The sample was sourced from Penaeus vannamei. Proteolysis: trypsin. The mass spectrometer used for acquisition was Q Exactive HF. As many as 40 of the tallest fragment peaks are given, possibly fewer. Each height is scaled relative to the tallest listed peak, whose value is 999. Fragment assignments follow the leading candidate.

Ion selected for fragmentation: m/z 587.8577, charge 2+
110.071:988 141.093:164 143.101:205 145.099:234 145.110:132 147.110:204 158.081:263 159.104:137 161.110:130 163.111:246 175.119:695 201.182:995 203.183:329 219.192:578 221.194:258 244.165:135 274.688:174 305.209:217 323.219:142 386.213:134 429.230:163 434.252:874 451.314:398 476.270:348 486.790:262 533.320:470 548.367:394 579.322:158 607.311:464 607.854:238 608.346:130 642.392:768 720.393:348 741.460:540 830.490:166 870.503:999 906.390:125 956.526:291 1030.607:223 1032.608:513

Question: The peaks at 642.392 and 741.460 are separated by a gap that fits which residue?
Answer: The residue mass of valine (V) is 99.068, which matches the gap of 99.068.

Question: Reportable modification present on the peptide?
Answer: Yes, modified as follows: an iTRAQ 8-plex tag on the N-terminus.

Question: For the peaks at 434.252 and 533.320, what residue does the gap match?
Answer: gap=99.068; residue=valine (V); residue mass=99.068

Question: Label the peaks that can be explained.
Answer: 175.119: y1 +R, 642.392: y6, 741.460: y7 +V, 434.252: b1 +(itraq8)-E, 533.320: b2 +V, 830.490: b5 +PTV

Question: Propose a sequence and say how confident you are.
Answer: {"(itraq8)-EVPTVVAR": "99%"}